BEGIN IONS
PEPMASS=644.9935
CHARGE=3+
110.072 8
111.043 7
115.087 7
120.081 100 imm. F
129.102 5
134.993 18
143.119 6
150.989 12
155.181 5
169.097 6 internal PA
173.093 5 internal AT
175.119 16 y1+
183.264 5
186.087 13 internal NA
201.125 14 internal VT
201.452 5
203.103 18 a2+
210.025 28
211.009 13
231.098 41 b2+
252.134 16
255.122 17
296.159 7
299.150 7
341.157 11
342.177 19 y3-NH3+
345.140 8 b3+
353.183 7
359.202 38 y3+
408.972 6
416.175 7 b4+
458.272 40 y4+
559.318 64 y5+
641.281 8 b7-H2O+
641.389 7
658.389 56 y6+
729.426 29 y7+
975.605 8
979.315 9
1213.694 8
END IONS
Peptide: TENAAATPATEFAVTVPSR
P(correct): 0.99
Competing matches: nothing close
Mods: none
Molecular formula: C83H133N23O30
Theoretical neutral mass: 1931.9589 Da
Intensity explained: 69%
Stretches of unproven order: T1-E2, A5-F12, P17-S18

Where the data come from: The sample originates from Synechococcus elongatus PCC 7942 = FACHB-805. APEX2 proximity labeling with biotin phenol and H2O2, streptavidin enrichment, SDS-PAGE, in-gel trypsin digestion; nanoLC C18 with Easy-nLC 1000, Q Exactive, top-15 DDA with HCD. Sample conditions: strain: PCC 7942; material: cells; genotype: sucrose export strain (CscB-SPS); extract: streptavidin-enriched biotinylated proteins; comparison: CikB-APEX2 bait versus parent strain without fusion. The protein sample was treated with trypsin for digestion. Run on Q Exactive. These are deconvoluted peaks, so an ion of higher charge, the precursor included, can appear at its 1+ m/z.